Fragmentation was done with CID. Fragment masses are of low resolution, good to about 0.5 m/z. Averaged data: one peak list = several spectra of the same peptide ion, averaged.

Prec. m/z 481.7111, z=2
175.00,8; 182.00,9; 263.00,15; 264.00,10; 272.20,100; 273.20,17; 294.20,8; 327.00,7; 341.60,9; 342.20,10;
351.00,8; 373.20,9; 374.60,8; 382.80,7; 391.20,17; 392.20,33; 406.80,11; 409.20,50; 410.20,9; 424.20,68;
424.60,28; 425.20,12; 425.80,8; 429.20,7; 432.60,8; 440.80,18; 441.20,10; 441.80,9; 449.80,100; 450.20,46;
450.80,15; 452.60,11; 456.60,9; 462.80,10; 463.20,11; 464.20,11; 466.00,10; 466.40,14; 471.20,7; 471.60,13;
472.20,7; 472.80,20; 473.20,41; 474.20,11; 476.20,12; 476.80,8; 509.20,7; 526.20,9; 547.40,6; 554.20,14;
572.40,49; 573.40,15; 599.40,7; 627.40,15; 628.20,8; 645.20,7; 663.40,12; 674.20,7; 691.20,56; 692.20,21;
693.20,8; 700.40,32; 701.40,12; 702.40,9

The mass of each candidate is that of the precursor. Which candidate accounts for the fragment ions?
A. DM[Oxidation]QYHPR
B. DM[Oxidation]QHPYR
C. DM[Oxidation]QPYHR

A: DM[Oxidation]QYHPR. The counts of b and y ions that match are 11 for A, 7 for B and 7 for C.

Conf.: 0.99
Ions assigned:
175.00,y1
263.00,b2
272.20,y2
373.20,b3-H2O
391.20,b3 or y3-H2O
409.20,y3
410.20,y3 iso1
424.20,y6^2+
472.80,parent-H2O^2+
554.20,b4
572.40,y4
573.40,y4 iso1
674.20,b5-NH3
691.20,b5
692.20,b5 iso1
700.40,y5
701.40,y5 iso1